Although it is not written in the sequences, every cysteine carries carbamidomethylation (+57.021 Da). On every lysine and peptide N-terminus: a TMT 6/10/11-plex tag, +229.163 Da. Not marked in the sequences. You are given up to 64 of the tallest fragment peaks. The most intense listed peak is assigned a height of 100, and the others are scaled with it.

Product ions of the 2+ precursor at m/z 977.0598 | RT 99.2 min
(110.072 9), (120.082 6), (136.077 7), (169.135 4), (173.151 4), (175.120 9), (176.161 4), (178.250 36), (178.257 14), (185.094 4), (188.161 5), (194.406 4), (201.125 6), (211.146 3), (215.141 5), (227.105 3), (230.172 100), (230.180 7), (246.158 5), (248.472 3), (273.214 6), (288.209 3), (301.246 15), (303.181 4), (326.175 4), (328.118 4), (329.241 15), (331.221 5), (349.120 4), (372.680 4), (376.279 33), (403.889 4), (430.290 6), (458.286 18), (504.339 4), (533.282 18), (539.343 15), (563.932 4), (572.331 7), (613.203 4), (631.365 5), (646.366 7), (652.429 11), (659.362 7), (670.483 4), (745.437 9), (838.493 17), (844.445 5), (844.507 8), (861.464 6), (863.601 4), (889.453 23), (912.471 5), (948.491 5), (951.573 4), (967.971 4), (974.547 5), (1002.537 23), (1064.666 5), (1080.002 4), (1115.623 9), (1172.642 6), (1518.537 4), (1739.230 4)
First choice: VENSTELIGEIYK (confidence 0.99)
Molecular formula: C82[13C]8H147N17[15N]2O28
Theoretical neutral mass: 1952.0872 Da
Explained intensity: 56%
Bonds covered: 11 of 12
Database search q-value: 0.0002
Ion assignments:
(110.072 9) = none, (120.082 6) = none, (136.077 7) = Imm-Y, (169.135 4) = none, (173.151 4) = none, (175.120 9) = none, (176.161 4) = none, (178.250 36) = none, (178.257 14) = none, (185.094 4) = none, (188.161 5) = none, (194.406 4) = none, (201.125 6) = none, (211.146 3) = none, (215.141 5) = none, (227.105 3) = none, (230.172 100) = cleaved tag, (230.180 7) = none, (246.158 5) = none, (248.472 3) = none, (273.214 6) = none, (288.209 3) = none, (301.246 15) = a(1), (303.181 4) = none, (326.175 4) = none, (328.118 4) = none, (329.241 15) = b(1), (331.221 5) = none, (349.120 4) = none, (372.680 4) = none, (376.279 33) = y(1), (403.889 4) = none, (430.290 6) = a(2), (458.286 18) = b(2), (504.339 4) = none, (533.282 18) = none, (539.343 15) = y(2), (563.932 4) = none, (572.331 7) = b(3), (613.203 4) = none, (631.365 5) = a(4), (646.366 7) = none, (652.429 11) = y(3), (659.362 7) = b(4), (670.483 4) = none, (745.437 9) = none, (838.493 17) = y(5), (844.445 5) = none, (844.507 8) = none, (861.464 6) = a(6), (863.601 4) = none, (889.453 23) = b(6), (912.471 5) = none, (948.491 5) = none, (951.573 4) = y(6), (967.971 4) = none, (974.547 5) = a(7), (1002.537 23) = b(7), (1064.666 5) = y(7), (1080.002 4) = none, (1115.623 9) = b(8), (1172.642 6) = b(9), (1518.537 4) = none, (1739.230 4) = none

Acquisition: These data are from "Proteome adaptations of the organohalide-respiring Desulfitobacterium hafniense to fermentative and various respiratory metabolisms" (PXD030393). Material from Desulfitobacterium hafniense DCB-2 was analysed. enzyme=trypsin. These are HCD spectra acquired on Orbitrap Fusion Lumos.